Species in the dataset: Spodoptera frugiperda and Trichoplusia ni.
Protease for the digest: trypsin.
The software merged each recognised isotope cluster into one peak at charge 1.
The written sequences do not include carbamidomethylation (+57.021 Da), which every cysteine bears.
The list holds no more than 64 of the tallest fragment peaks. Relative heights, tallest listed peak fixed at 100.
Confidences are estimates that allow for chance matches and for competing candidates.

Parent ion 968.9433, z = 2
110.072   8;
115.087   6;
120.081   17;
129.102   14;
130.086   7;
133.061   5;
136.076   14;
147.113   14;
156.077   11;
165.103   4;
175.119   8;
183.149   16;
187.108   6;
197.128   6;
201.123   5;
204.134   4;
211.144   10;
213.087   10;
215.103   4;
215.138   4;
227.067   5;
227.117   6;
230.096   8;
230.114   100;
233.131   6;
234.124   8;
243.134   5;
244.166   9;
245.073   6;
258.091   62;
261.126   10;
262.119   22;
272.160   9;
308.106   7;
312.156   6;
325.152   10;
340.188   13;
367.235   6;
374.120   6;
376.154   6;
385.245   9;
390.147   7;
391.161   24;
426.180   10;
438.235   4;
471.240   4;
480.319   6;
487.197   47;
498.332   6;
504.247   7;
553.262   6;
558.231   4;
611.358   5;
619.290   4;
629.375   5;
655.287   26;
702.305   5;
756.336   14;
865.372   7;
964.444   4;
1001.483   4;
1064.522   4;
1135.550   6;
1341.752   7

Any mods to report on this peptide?
No, nothing to report.

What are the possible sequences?
  NFEIESYVAQTPAPCPN (high, 99%)

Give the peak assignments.
- 133.061: y1
- 230.114: y2
- 390.147: y3
- 487.197: y4
- 558.231: y5
- 655.287: y6
- 756.336: y7
- 262.119: b2
- 391.161: b3
- 504.247: b4
- 213.087: y2-NH3
- 702.305: b6-H2O
- 865.372: b7-H2O
- 964.444: b8-H2O
- 234.124: a2
- 215.138: internal EI-CO
- 230.096: internal PC-CO
- 243.134: internal EI
- 258.091: internal PC
- 426.180: internal PAPC
- 120.081: immonium F
- 136.076: immonium Y

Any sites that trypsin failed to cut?
Zero.

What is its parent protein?
E3 ubiquitin-protein ligase (LOC118274849, A0A9R0DSY4, Spodoptera frugiperda), residues 274 to 290 (shared; other genes: 1).

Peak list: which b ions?
b2, b3 and b4.